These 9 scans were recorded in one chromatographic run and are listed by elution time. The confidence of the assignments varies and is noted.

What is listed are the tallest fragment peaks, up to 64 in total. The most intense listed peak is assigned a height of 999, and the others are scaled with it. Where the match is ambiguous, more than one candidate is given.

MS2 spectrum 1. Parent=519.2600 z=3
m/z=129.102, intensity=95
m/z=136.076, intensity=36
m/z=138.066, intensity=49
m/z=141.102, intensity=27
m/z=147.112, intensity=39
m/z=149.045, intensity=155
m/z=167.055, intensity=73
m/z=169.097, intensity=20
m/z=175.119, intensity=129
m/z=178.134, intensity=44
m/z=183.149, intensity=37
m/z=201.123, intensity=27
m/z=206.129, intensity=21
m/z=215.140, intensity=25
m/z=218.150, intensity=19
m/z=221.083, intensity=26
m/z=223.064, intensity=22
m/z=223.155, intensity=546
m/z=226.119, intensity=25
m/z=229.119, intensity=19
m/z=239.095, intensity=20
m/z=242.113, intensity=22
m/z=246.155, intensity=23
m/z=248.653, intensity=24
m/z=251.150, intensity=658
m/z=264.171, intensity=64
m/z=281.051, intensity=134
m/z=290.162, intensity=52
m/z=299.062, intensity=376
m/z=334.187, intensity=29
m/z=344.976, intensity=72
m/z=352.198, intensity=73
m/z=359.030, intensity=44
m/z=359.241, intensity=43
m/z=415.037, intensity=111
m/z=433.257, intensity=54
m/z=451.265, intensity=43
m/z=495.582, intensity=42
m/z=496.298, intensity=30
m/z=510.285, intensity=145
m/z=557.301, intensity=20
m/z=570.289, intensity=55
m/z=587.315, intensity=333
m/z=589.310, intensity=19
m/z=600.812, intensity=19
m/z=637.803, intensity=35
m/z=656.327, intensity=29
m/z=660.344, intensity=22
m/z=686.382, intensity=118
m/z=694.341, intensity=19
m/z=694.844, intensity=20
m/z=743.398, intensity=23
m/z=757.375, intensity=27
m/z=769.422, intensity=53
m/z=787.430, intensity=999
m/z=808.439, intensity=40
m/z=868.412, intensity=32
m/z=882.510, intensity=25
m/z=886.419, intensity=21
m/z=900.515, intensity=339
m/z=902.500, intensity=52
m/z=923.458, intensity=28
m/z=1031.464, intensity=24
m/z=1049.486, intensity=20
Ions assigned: nothing assigned
Proposed sequence: unknown

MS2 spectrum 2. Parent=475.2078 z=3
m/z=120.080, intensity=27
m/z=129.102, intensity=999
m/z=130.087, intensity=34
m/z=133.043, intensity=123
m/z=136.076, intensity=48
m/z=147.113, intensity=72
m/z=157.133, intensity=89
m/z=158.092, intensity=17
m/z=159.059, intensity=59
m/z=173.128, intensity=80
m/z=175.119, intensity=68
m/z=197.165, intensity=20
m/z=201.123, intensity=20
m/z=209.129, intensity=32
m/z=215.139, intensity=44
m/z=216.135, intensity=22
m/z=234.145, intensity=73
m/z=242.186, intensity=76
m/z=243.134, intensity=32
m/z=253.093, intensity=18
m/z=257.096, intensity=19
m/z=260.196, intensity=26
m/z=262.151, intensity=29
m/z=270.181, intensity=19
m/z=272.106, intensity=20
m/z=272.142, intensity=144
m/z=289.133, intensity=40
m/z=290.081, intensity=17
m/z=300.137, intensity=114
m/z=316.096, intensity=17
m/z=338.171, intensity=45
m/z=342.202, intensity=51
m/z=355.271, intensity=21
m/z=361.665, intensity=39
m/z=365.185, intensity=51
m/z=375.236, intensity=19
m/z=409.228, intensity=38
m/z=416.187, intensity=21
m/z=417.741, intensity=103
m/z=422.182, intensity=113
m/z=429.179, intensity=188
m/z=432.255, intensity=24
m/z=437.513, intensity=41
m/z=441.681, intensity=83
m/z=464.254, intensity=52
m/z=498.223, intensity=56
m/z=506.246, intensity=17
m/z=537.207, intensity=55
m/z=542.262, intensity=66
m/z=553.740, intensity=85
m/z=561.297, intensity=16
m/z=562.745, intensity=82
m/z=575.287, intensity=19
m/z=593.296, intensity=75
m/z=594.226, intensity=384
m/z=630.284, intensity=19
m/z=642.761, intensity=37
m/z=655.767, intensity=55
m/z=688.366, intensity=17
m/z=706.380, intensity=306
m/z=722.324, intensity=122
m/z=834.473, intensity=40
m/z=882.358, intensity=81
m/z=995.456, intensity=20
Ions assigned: 175.119 (y1); 262.151 (y2); 422.182 (y3); 537.207 (y4); 594.226 (y5); 722.324 (y6); 361.665 (y6 2+); 882.358 (y7); 441.681 (y7 2+); 498.223 (y8 2+); 562.745 (y9 2+); 642.761 (y10 2+); 300.137 (b2); 429.179 (b3); 542.262 (b4); 158.092 (y1-NH3); 553.740 (y9-H2O 2+); 272.142 (a2); 133.043 (immonium C(cam))
Proposed sequence: [Delta:H(2)C(2)]-LC[Carbamidomethyl]ELC[Carbamidomethyl]KGDC[Carbamidomethyl]SR
Conf.: fairly high, 90%
Alternatives: none in contention
Matched intensity: 39%

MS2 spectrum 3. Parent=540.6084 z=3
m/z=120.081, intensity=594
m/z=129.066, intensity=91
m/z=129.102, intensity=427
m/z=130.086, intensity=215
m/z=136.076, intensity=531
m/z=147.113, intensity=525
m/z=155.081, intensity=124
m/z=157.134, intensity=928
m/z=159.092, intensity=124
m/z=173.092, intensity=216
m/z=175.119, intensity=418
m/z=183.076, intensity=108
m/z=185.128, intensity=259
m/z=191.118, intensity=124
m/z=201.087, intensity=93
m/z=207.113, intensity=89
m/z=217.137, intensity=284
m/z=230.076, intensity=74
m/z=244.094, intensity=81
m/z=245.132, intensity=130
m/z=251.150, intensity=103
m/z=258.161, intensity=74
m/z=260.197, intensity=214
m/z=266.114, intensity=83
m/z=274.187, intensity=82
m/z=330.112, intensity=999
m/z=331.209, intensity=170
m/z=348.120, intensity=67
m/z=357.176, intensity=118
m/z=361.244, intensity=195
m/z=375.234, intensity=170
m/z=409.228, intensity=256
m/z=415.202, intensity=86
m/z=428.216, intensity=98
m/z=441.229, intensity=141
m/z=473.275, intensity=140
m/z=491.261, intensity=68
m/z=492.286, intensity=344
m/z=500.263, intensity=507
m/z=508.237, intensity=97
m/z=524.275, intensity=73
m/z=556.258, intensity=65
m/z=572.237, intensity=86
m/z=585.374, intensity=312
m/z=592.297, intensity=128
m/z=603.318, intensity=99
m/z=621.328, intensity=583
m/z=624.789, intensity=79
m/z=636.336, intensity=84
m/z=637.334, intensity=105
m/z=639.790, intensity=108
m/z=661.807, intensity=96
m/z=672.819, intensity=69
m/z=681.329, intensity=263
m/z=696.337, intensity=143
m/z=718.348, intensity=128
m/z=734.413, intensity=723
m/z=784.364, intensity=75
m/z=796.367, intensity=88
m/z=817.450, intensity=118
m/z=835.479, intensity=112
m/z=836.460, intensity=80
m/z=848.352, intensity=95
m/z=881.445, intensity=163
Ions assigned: 175.119 (y1); 274.187 (y2); 375.234 (y3); 585.374 (y5); 661.807 (y11 2+); 718.348 (y12 2+); 185.128 (b2); 157.134 (a2); 136.076 (immonium Y)
Proposed sequence: AILHNYSPDPITVR + an aluminium ion in place of three protons (+23.958 Da) (site open)
Conf.: low, 40%
Alternatives: none in contention

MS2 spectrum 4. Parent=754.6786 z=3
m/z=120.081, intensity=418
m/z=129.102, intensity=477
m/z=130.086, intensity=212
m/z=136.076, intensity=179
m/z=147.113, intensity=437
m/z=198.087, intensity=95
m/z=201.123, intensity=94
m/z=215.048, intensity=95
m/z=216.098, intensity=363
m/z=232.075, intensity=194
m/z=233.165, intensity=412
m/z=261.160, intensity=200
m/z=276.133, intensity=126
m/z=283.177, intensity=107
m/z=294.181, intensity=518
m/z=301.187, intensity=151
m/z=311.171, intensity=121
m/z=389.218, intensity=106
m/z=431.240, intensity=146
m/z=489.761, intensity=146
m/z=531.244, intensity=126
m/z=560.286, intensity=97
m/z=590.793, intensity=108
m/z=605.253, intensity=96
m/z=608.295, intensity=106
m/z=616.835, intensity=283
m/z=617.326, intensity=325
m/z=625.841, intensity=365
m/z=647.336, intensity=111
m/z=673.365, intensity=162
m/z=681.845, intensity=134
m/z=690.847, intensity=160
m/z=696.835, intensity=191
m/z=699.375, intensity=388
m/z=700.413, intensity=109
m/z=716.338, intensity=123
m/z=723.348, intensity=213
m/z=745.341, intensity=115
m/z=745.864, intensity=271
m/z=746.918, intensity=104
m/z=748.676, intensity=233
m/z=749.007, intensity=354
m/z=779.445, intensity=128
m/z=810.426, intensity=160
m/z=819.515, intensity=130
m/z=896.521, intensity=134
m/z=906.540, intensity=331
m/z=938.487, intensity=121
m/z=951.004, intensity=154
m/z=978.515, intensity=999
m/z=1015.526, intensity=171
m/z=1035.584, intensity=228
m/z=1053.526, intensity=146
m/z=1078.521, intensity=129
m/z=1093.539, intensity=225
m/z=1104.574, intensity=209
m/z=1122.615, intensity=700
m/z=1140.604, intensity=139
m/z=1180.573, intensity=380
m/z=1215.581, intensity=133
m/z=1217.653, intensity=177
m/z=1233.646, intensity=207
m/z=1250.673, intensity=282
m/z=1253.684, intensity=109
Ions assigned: 147.113 (y1); 938.487 (y7); 1053.526 (y8); 716.338 (y18 3+); 605.253 (b11 2+); 129.102 (y1-H2O); 130.086 (y1-NH3); 696.835 (y11-NH3 2+); 748.676 (precursor-H2O 3+); 749.007 (precursor-NH3 3+); 136.076 (immonium Y)
Proposed sequence: DSANKALDQLDDTEYRELK with a calcium ion in place of two protons (+37.947 Da); the site is not settled
Conf.: low, 40%
Alternatives: none in contention

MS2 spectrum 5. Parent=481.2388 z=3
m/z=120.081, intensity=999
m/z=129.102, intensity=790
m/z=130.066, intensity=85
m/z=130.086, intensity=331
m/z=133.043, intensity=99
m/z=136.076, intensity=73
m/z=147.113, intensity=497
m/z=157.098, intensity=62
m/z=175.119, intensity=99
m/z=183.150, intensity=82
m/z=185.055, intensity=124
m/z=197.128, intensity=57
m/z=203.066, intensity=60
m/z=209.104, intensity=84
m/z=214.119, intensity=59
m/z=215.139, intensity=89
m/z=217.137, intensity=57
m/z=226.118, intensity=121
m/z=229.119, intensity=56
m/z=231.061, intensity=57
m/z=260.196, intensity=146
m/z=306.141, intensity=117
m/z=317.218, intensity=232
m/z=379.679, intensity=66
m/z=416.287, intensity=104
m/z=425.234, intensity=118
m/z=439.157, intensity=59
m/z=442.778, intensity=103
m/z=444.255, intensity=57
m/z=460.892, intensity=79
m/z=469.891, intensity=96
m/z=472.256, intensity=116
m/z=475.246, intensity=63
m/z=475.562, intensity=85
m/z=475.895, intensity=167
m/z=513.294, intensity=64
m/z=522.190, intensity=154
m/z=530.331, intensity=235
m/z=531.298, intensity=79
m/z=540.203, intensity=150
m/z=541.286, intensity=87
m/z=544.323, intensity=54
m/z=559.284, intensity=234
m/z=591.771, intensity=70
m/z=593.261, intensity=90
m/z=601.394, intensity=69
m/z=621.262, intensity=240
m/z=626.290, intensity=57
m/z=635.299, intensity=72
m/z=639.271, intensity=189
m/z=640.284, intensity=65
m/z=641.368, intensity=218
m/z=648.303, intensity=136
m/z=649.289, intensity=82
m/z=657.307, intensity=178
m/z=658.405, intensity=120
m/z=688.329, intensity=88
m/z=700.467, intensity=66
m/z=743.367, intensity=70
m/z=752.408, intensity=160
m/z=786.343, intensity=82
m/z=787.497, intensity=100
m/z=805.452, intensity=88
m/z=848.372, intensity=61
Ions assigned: 147.113 (y1); 260.196 (y2); 657.307 (y11 2+); 648.303 (b11 2+); 129.102 (y1-H2O); 130.086 (y1-NH3); 226.118 (b2-H2O); 475.562 (precursor-NH3 3+); 133.043 (immonium C(cam))
Proposed sequence: KDNTIDC[Carbamidomethyl]IIAIK + a calcium ion in place of two protons (+37.947 Da) (site open)
Conf.: low, 40%
Alternatives: none in contention

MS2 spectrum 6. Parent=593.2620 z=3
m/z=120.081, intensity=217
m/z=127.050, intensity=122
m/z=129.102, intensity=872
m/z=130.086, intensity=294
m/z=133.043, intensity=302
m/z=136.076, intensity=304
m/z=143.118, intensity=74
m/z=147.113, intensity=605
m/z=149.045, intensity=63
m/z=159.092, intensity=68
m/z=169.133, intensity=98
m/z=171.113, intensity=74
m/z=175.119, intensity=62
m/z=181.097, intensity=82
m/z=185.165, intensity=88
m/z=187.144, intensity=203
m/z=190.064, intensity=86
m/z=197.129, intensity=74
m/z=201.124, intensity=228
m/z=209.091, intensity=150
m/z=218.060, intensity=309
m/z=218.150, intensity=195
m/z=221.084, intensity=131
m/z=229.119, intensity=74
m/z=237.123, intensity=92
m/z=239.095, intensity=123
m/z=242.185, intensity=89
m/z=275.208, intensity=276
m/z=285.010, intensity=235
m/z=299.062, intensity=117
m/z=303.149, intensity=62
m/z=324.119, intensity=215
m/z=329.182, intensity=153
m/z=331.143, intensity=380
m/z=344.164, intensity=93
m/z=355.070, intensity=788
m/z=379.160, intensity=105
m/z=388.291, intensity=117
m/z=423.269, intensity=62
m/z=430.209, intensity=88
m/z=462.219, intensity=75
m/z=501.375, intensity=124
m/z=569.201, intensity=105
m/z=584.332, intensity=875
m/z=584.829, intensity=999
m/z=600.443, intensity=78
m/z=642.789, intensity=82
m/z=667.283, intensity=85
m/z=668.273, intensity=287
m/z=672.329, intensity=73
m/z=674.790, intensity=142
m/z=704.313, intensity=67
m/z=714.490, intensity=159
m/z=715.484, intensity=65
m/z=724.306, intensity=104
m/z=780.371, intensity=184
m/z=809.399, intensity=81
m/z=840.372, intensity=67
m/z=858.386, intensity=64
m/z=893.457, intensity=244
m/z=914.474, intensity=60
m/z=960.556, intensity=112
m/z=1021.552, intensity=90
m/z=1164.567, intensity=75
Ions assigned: 147.113 (y1); 218.150 (y2); 462.219 (y4); 674.790 (y11 2+); 218.060 (b2); 331.143 (b3); 430.209 (b4); 129.102 (y1-H2O); 130.086 (y1-NH3); 201.124 (y2-NH3); 329.182 (y3-H2O); 642.789 (y11-CH4SO 2+); 133.043 (a1); 190.064 (a2); 303.149 (a3); 344.164 (int(PVM[Oxidation])); 136.076 (immonium Y)
Proposed sequence: C[Carbamidomethyl]GLVPVM[Oxidation]VEQYDEAK and an aluminium ion in place of three protons (+23.958 Da), position not fixed by the fragments
Conf.: low, 40%
Alternatives: none in contention

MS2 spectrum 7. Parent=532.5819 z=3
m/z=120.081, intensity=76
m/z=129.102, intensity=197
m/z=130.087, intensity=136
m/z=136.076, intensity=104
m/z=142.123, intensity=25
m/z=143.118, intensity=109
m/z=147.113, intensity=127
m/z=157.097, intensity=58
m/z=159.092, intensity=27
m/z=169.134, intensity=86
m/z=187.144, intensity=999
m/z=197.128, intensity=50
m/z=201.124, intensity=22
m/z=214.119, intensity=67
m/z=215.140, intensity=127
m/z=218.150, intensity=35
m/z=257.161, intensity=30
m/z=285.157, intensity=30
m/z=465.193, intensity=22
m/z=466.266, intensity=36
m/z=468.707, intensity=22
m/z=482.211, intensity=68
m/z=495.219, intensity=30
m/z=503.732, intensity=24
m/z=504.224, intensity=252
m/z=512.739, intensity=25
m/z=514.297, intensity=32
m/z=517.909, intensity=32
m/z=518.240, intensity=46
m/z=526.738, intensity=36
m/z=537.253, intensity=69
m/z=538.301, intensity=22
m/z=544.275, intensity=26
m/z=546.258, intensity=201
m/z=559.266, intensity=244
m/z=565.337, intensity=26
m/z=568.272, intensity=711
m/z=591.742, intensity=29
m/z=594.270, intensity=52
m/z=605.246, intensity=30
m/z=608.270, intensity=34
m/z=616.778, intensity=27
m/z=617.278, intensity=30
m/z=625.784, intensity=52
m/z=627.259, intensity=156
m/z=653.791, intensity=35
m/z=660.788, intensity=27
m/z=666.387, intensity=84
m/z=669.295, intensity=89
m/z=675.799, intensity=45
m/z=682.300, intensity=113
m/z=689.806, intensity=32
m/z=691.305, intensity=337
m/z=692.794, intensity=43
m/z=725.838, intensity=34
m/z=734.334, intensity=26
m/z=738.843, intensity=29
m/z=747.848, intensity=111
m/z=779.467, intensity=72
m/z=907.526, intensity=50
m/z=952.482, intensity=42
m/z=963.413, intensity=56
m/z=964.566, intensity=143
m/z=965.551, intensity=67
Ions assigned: 147.113 (y1); 218.150 (y2); 544.275 (y4); 625.784 (y10 2+); 691.305 (y11 2+); 747.848 (y12 2+); 215.140 (b2); 129.102 (y1-H2O); 130.087 (y1-NH3); 201.124 (y2-NH3); 616.778 (y10-H2O 2+); 617.278 (y10-NH3 2+); 682.300 (y11-H2O 2+); 738.843 (y12-H2O 2+); 197.128 (b2-H2O); 187.144 (a2); 136.076 (immonium Y)
Proposed sequence: TLMDPIITEYYAK with a calcium ion in place of two protons (+37.947 Da); the site is not settled
Conf.: fairly high, 90%
Alternatives: none in contention

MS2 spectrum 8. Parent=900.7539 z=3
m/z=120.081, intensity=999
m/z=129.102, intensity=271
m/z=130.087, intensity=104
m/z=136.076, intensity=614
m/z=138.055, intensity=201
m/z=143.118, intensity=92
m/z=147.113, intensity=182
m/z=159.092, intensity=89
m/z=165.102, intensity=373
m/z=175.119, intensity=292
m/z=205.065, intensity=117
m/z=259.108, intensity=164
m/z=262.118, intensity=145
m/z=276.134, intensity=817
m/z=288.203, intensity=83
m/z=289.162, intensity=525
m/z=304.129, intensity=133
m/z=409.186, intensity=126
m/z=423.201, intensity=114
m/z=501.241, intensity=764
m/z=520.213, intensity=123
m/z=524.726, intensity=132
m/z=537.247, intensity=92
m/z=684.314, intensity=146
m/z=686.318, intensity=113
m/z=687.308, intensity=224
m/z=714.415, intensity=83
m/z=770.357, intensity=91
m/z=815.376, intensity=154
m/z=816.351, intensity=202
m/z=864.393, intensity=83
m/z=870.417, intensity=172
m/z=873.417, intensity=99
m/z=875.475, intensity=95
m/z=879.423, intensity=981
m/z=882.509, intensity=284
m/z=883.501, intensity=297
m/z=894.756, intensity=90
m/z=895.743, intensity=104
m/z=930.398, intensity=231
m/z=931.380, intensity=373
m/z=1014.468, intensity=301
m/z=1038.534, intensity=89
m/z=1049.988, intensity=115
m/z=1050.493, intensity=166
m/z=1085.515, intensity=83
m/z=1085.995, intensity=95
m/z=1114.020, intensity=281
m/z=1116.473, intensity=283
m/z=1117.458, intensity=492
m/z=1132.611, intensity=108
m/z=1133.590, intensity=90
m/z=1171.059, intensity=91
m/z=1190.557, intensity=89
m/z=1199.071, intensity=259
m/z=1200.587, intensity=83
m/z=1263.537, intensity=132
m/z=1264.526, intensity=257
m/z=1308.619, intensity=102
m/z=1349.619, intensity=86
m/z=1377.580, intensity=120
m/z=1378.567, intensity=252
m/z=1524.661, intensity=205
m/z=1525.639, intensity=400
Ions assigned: 175.119 (y1); 714.415 (y6); 882.509 (y8); 1132.611 (y10); 1014.468 (y19 2+); 1049.988 (y20 2+); 1085.515 (y21 2+); 1114.020 (y22 2+); 1199.071 (y24 2+); 205.065 (b2); 304.129 (b3); 1190.557 (y24-NH3 2+); 276.134 (a3); 879.423 (precursor-CH4SO 3+); 894.756 (precursor-H2O 3+); 120.081 (immonium F); 136.076 (immonium Y); 1050.493 (y20 2+ 13C)
Proposed sequence: M[Oxidation]GVGLGAAPGPGMAFAESYPAPIETVR and a calcium ion in place of two protons (+37.947 Da), position not fixed by the fragments
Conf.: low, 40%
Alternatives: none in contention

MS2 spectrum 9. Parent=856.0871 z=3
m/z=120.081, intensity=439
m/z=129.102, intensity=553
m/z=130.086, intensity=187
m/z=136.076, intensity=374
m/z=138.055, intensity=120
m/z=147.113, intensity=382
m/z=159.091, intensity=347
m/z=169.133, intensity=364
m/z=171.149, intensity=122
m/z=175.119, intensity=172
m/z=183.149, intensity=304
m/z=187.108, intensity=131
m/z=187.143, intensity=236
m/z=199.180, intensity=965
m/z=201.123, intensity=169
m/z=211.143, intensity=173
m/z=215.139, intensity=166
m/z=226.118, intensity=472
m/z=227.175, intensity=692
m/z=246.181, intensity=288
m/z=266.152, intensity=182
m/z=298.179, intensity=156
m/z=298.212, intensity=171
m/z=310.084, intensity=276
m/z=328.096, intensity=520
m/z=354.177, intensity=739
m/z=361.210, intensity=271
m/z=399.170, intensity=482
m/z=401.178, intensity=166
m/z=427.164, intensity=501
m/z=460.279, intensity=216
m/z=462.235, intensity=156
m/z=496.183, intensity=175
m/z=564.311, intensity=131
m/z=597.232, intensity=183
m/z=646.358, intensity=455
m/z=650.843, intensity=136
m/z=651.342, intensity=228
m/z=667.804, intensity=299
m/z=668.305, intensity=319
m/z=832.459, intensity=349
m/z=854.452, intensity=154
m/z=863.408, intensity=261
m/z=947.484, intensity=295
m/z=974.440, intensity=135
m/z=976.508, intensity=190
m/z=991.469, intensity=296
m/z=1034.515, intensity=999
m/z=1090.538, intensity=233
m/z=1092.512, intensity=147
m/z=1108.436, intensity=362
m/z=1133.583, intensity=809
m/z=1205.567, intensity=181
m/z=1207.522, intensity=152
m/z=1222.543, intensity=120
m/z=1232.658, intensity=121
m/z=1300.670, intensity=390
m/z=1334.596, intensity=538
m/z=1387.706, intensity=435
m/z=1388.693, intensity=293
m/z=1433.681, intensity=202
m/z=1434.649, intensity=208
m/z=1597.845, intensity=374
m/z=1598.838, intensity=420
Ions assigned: 147.113 (y1); 246.181 (y2); 361.210 (y3); 460.279 (y4); 646.358 (y5); 832.459 (y7); 947.484 (y8); 1034.515 (y9); 1133.583 (y10); 1232.658 (y11); 227.175 (b2); 298.212 (b3); 1090.538 (b9); 1205.567 (b10); 1334.596 (b11); 667.804 (b11 2+); 1433.681 (b12); 129.102 (y1-H2O); 130.086 (y1-NH3); 199.180 (a2); 187.108 (int(VS)); 136.076 (immonium Y); 159.091 (immonium W); 668.305 (b11 2+ 13C)
Proposed sequence: ILAYYHTNNN[Deamidated]EVVSDSVWVDVK
Conf.: medium, 70%
Alternatives: ILAYYHTNN[Deamidated]NEVVSDSVWVDVK (very low, 15%); ILAYYHTN[Deamidated]NNEVVSDSVWVDVK (very low, 10%)

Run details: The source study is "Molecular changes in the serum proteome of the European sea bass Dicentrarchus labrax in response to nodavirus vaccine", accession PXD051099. The sample is from Dicentrarchus labrax. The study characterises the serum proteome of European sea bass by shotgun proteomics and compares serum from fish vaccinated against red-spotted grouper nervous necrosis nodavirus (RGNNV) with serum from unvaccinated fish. Sample conditions: material: blood serum. The protease used was trypsin. Data acquired on Orbitrap Exploris 480.